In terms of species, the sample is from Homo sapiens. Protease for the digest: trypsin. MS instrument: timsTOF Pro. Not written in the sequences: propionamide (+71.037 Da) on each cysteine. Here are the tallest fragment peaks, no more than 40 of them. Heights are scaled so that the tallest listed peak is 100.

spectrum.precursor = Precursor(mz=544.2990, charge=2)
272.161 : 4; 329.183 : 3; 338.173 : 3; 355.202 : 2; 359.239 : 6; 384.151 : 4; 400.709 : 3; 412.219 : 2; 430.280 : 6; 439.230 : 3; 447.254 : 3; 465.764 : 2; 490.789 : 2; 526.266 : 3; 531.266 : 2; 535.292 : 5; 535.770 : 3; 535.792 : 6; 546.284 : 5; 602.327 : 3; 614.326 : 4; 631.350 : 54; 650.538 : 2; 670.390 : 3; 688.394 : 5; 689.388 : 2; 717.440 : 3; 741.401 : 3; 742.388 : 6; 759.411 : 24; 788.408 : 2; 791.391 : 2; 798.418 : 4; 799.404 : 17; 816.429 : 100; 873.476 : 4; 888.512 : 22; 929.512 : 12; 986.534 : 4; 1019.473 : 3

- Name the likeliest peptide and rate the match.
  TGLGQSNAALR - very strong

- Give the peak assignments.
  b3+ (272.161); b4+ (329.183); y3+ (359.239); y4+ (430.280); b5-H2O+ (439.230); b6-H2O+ (526.266); precursor-H2O++ (535.292); precursor-H2O++ M+1 (535.792); y6-NH3+ (614.326); y6+ (631.350); y7-H2O+ (741.401); y7-NH3+ (742.388); y7+ (759.411); y8-H2O+ (798.418); y8-NH3+ (799.404); y8+ (816.429); y9+ (929.512); y10+ (986.534)